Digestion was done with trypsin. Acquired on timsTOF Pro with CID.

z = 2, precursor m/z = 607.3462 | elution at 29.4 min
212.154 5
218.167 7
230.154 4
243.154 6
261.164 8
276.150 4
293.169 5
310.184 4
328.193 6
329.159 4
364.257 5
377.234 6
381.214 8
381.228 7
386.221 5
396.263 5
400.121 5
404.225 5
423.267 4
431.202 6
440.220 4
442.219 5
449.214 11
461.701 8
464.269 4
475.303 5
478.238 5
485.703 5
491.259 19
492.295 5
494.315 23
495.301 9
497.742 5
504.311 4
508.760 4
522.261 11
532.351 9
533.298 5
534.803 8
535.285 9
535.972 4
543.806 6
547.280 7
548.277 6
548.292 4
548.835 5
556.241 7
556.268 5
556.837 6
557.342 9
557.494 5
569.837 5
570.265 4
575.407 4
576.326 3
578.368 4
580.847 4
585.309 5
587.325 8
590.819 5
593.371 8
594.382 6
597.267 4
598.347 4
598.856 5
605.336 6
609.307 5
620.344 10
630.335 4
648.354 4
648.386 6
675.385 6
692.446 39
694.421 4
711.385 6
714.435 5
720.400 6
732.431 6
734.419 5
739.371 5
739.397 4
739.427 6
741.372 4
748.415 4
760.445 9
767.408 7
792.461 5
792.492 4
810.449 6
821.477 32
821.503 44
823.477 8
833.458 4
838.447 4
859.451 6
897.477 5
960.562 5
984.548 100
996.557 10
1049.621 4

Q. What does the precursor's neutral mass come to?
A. M = (m/z − 1.00728) × 2 = 1212.678 Da.

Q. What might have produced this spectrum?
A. TKYEVVLYAK - 99%

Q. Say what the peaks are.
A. b2 at 230.154; int EVV at 328.193; y3 at 381.214; b4 at 522.261; y9(2+) at 556.837; y5 at 593.371; p-H2O(2+) at 598.347; y6 at 692.446; b6 at 720.400; y7 at 821.477; y8 at 984.548; b8 at 996.557